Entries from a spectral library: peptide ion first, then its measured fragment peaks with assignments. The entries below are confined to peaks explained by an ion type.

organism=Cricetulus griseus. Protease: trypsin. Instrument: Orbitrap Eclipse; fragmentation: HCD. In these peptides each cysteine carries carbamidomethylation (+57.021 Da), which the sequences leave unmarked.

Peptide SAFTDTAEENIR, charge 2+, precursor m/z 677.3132
<peaks>
159.076 (36) <b2>
175.118 (44) <y1>
306.146 (20) <b3>
531.292 (19) <y4>
589.286 (15) <y10-H2O++>
660.335 (43) <y5>
731.365 (58) <y6>
832.422 (62) <y7>
947.442 (80) <y8>
948.451 (86) <y8 isotope>
1048.487 (100) <y9>
1195.580 (15) <y10>
</peaks>
Confidence: very high, 99%

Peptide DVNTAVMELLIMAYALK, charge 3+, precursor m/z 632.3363
<peaks>
187.107 (98) <a2>
215.102 (24) <b2>
216.099 (17) <int(NT)>
260.199 (11) <y2>
261.089 (13) <int(ME)>
287.133 (11) <int(NTA)>
331.233 (16) <y3>
437.184 (10) <int(MAYA)>
483.224 (16) <b5-H2O>
494.296 (21) <y4>
501.232 (17) <b5>
565.333 (42) <y5>
582.287 (13) <b6-H2O>
600.299 (13) <b6>
696.372 (78) <y6>
714.313 (11) <b7-NH3>
809.456 (100) <y7>
842.374 (9) <b8-H2O>
843.361 (13) <b8-NH3>
860.377 (18) <b8>
922.534 (38) <y8>
955.450 (16) <b9-H2O>
956.444 (16) <b9-NH3>
973.463 (12) <b9>
1035.620 (10) <y9>
1086.563 (8) <b10>
1164.650 (11) <y10>
1295.698 (11) <y11>
</peaks>
Confidence: very high, 99%

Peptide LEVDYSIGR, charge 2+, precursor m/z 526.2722
<peaks>
136.076 (11) <imm Y>
173.128 (33) <int(SI-CO)>
175.119 (12) <y1>
183.114 (4) <int(SI-H2O)>
187.106 (18) <int(VD-CO)>
201.124 (9) <int(SI)>
215.100 (6) <int(VD)>
215.138 (77) <a2>
232.139 (7) <y2>
243.133 (68) <b2>
345.224 (4) <y3>
432.259 (17) <y4>
595.316 (41) <y5>
710.344 (63) <y6>
809.412 (100) <y7>
920.447 (7) <y8-H2O>
938.453 (23) <y8>
</peaks>
Confidence: very high, 99%